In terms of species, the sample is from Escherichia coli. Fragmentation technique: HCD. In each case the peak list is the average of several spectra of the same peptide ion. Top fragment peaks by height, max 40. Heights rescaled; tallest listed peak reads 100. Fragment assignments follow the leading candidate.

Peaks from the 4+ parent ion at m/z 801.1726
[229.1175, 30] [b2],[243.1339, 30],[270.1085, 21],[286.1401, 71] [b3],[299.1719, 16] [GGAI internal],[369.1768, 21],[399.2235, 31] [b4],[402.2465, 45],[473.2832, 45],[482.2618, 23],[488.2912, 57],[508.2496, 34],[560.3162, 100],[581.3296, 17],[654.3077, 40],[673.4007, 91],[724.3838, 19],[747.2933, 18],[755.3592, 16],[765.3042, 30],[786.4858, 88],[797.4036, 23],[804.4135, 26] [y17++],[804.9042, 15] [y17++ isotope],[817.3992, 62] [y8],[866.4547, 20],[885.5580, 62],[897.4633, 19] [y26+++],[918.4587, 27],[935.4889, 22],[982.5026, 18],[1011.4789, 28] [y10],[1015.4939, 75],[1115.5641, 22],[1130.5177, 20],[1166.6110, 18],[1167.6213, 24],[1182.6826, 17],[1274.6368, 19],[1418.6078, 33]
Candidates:
#1 DLGLIEQIDEKINLNGGAIALGHPLGC[Carbamidomethyl]SGAR [0.60]
#2 anything else [0.40]